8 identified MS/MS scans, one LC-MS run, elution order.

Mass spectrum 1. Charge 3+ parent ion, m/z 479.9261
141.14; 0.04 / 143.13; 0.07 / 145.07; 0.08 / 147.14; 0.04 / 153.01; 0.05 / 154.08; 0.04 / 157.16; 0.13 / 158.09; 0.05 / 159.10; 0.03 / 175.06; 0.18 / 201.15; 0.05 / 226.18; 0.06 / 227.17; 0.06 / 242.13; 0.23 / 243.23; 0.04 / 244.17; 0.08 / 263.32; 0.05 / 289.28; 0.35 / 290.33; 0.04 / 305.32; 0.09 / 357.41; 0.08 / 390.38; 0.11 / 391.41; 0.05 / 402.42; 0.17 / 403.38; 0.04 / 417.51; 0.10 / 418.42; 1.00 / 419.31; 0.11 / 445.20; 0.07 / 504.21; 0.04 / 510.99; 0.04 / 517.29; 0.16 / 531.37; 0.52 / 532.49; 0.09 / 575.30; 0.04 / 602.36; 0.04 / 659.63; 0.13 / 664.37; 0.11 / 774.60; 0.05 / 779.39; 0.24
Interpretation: [iTRAQ8plex]-LLQDM[Oxidation]DINR
Conf.: near certain, 99%
From protein: Lipopolysaccharide-responsive and beige-like anchor protein (Lrba, A0A0G2JYR4)
Order taken from the database: none
Assignments: y1 (175.06) | y2 (289.28) | y3 (402.42) | y4 (517.29) | y5 (664.37) | y6 (779.39) | y8^2+ (510.99) | b1 (418.42) | b2 (531.37) | b3 (659.63) | b4 (774.60) | b7^2+ (575.30) | y1-H2O (157.16) | y6^2+ or a1 (390.38) | y3 iso1 (403.38) | b1 iso1 (419.31) | b2 iso1 (532.49)

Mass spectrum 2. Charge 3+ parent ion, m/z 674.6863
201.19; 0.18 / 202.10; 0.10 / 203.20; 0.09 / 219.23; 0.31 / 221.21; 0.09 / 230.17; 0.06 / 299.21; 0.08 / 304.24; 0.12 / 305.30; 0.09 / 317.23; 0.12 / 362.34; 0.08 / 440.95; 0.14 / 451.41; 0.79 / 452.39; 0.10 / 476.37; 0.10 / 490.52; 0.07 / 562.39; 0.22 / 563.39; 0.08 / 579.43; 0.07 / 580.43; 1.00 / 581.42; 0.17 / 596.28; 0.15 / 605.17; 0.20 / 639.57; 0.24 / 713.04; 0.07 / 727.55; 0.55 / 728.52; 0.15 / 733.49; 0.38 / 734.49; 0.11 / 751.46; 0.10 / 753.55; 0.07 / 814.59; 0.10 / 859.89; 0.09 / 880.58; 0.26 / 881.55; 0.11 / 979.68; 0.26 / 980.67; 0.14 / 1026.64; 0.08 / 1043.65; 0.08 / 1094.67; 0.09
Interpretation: [iTRAQ8plex]-GNEQFVDNSFEK[iTRAQ8plex]
Conf.: near certain, 99%
From protein: Uncharacterized protein RGD1310509_predicted (Ccp110, A6I8I5)
Order taken from the database: E3-Q4
Assignments: y1 (451.41) | y2 (580.43) | y3 (727.55) | y4 (814.59) | y6 (1043.65) | b1 (362.34) | b2 (476.37) | b4 (733.49) | b5 (880.58) | b5^2+ (440.95) | b6 (979.68) | b6^2+ (490.52) | b7 (1094.67) | b8^2+ (605.17) | y6-NH3 (1026.64) | b9-H2O^2+ (639.57) | b10-H2O^2+ (713.04) | y1 iso1 (452.39) | y2 iso1 (581.42) | y3 iso1 (728.52) | b4 iso1 (734.49) | b5 iso1 (881.55) | b6 iso1 (980.67)

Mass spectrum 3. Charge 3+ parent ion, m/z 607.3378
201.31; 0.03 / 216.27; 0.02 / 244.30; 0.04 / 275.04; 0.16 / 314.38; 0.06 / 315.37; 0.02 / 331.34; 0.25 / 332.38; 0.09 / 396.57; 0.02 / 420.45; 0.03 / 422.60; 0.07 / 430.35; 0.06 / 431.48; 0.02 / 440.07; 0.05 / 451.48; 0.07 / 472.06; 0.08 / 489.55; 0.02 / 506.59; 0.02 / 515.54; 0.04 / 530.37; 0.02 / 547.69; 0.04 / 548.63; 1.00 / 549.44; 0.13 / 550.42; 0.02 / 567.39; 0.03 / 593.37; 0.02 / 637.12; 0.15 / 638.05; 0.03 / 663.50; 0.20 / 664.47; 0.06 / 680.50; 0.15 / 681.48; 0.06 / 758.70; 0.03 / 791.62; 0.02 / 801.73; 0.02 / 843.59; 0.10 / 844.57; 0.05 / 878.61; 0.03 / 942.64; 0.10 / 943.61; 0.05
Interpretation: [iTRAQ8plex]-DFIYVSQDPK[iTRAQ8plex]
Conf.: near certain, 99%
From protein: Trifunctional enzyme subunit beta, mitochondrial (Hadhb, Q60587)
Order taken from the database: none
Assignments: y1 (451.48) | y2 (548.63) | y2^2+ (275.04) | y3 (663.50) | y4 (791.62) | y5 (878.61) | y5^2+ (440.07) | b1 (420.45) | b2 (567.39) | b3 (680.50) | b4 (843.59) | b5 (942.64) | b5^2+ (472.06) | b6^2+ (515.54) | b8^2+ (637.12) | y3 iso1 (664.47) | b3 iso1 (681.48) | b4 iso1 (844.57) | b5 iso1 (943.61)

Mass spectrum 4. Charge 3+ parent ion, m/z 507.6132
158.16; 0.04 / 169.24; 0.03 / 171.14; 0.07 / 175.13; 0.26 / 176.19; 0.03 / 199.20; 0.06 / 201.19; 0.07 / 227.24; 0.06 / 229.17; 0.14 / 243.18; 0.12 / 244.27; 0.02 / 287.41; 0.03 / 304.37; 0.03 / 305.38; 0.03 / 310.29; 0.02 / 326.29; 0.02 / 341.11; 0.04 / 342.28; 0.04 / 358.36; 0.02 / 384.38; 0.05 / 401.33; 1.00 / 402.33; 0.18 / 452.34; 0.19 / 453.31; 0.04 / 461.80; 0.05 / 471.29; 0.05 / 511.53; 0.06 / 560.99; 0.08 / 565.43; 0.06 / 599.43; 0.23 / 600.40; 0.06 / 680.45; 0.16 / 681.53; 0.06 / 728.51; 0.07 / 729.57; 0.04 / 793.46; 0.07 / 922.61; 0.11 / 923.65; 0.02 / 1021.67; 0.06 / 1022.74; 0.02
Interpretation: [iTRAQ8plex]-M[Oxidation]LDLEVVPER
Conf.: near certain, 99%
From protein: Phagosome assembly factor 1 (Phaf1, O08654)
Order taken from the database: none
Assignments: y1 (175.13) | y2 (304.37) | y3 (401.33) | y3^2+ (201.19) | y5 (599.43) | y6 (728.51) | b1 (452.34) | b2 (565.43) | b3 (680.45) | b4 (793.46) | b5 (922.61) | b5^2+ (461.80) | b6 (1021.67) | b6^2+ (511.53) | b7^2+ (560.99) | y1-NH3 (158.16) | y3 iso1 (402.33) | b1 iso1 (453.31) | b3 iso1 (681.53) | y6 iso1 (729.57) | b5 iso1 (923.65) | b6 iso1 (1022.74)

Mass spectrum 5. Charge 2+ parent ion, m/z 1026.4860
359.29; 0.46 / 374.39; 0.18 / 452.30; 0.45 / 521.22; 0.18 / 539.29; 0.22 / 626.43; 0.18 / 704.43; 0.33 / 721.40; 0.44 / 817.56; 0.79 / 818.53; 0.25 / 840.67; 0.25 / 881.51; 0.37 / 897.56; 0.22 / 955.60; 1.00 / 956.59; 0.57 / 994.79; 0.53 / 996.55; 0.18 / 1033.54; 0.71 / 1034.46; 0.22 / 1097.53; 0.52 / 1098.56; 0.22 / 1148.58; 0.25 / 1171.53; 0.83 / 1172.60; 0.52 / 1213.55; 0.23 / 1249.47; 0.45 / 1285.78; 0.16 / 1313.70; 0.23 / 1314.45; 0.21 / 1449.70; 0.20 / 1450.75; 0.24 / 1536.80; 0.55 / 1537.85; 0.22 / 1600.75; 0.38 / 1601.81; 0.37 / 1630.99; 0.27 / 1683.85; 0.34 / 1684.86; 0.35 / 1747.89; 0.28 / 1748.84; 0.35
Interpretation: [iTRAQ8plex]-FSSITDTDIC[Carbamidomethyl]NAM[Oxidation]TR
Conf.: near certain, 99%
From protein: DNA topoisomerase (Top3b, D4A9Z2)
Order taken from the database: I9-R15
Assignments: y7 (881.51) | y8 (996.55) | y9 (1097.53) | y11 (1313.70) | y14 (1600.75) | b1 (452.30) | b2 (539.29) | b3 (626.43) | b5 (840.67) | b6 (955.60) | b8 (1171.53) | b2-H2O (521.22) | b4-H2O (721.40) | b6 iso1 (956.59) | y9 iso1 (1098.56) | b8 iso1 (1172.60) | y14 iso1 (1601.81)

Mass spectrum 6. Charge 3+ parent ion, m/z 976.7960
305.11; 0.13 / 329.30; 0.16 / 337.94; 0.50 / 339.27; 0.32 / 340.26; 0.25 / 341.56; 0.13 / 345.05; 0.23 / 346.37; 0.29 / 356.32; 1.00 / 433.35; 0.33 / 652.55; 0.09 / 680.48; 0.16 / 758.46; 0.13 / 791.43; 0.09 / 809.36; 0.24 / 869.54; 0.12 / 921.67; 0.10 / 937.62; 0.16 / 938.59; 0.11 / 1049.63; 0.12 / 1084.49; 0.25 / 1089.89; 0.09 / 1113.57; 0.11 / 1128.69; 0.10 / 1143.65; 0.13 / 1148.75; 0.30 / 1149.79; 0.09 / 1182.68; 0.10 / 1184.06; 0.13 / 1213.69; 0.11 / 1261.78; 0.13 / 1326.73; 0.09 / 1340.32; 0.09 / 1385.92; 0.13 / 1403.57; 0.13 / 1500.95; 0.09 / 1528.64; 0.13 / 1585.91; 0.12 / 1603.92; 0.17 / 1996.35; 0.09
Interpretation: [iTRAQ8plex]-QC[Carbamidomethyl]TDQFGM[Oxidation]DTVLVEDRM[Oxidation]PLSHL
Conf.: very likely, 90%
From protein: FAM20 C-terminal domain-containing protein (Fam20b, A6ID16)
Order taken from the database: C2-D4, G7-D9, T10-V11, L12-V13, E14-D15, R16-L19, S20-L22
Assignments: y3 (356.32) | y7 (869.54) | y9 (1113.57) | b1 (433.35) | b4 (809.36) | b5 (937.62) | b6 (1084.49) | b9 (1403.57) | b11 (1603.92) | y3-NH3 (339.27) | b4-H2O (791.43) | b5 iso1 (938.59)

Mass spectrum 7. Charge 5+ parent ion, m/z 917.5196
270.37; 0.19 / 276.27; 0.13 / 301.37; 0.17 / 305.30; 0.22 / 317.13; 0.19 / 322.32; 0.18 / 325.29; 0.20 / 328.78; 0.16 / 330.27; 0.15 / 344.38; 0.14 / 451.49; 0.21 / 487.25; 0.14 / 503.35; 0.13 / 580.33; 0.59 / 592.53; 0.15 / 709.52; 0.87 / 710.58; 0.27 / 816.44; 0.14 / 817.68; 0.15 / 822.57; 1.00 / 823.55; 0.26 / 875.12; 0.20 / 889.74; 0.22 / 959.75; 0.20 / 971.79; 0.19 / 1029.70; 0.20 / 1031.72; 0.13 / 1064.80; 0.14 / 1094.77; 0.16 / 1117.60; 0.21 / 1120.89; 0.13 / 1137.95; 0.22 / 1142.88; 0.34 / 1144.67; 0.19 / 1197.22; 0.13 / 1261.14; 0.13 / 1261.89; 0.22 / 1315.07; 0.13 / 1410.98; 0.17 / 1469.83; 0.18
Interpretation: [iTRAQ8plex]-ESAPQVLLPEEEK[iTRAQ8plex]IIVEETK[iTRAQ8plex]SNGQTVIEEK[iTRAQ8plex]
Conf.: very likely, 90%
From protein: Rho guanine nucleotide exchange factor 7 (Arhgef7, O55043)
Order taken from the database: E1-A3, P4-Q5, V6-L7, P9-E18, T19-V26
Assignments: y1 (451.49) | y2 (580.33) | y3 (709.52) | y4 (822.57) | y12^2+ (971.79) | b3 (592.53) | b5 (817.68) | b7 (1029.70) | b8 (1142.88) | b2-H2O (503.35) | y3 iso1 (710.58) | y4 iso1 (823.55)

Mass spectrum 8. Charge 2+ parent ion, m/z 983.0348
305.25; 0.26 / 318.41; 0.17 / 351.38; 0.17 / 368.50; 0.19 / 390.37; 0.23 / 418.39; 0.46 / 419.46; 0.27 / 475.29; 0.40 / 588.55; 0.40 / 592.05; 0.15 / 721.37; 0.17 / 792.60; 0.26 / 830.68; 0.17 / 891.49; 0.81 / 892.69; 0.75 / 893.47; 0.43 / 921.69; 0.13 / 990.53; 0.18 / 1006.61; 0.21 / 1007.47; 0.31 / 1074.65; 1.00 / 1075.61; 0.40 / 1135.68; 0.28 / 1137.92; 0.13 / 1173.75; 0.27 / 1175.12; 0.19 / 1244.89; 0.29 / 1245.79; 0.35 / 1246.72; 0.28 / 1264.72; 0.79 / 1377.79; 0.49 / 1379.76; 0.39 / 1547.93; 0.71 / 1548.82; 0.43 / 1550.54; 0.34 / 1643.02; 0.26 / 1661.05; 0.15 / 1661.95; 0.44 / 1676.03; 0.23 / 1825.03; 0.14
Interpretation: [iTRAQ8plex]-LGLIEEDVASSC[Carbamidomethyl]VLR
Conf.: near certain, 99%
From protein: Serine/arginine repetitive matrix 2 (Srrm2, A0A8I6A2Y2)
Order taken from the database: S10-R15
Assignments: y6 (721.37) | y7 (792.60) | y8 (891.49) | y9 (1006.61) | y10 (1135.68) | y11 (1264.72) | y12 (1377.79) | y14 (1547.93) | b1 (418.39) | b2 (475.29) | b3 (588.55) | b5 (830.68) | b7 (1074.65) | b8 (1173.75) | b9 (1244.89) | a1 (390.37) | b7 iso1 (1075.61) | y14 iso1 (1548.82)

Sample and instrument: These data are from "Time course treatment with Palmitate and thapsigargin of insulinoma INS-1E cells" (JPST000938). The sample was taken from Rattus rattus. Conditions of this sample: material: INS-1E insulinoma cells; strain: INS-1E. The sample was digested using trypsin. The instrument was LTQ Orbitrap Velos, and the fragmentation method was CID. Low-resolution MS/MS; allow 0.5 m/z on fragment masses.